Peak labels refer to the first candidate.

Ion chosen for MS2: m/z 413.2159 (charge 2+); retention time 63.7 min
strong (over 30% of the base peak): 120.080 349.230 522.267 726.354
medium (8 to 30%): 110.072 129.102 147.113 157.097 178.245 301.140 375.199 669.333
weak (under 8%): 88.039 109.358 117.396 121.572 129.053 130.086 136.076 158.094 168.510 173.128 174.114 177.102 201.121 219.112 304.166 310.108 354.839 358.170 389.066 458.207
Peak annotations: 120.080 (imm. F) | 129.102 (a2) | 157.097 (b2) | 158.094 (y1-NH3) | 219.112 (internal FA) | 304.166 (b3) | 358.170 (y3-NH3) | 375.199 (y3) | 522.267 (b5) | 669.333 (y5) | 726.354 (y6)
Interpretation: VGFFAER, confident, 99%
Calculated mass: 824.4181 Da
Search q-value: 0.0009
Measured neutral mass: 824.417 Da
Order not fixed by the main ion series: E6-R7

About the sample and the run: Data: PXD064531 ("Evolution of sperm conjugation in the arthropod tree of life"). The sample: organism: Lepyronia quadrangularis; material: spermatostyles (pooled from several males); extract: SDS-PAGE gel slice, in-gel tryptic digest; fraction: gel slice 4. Peptides were generated by digestion with trypsin. Spectrometer: Orbitrap Fusion Lumos.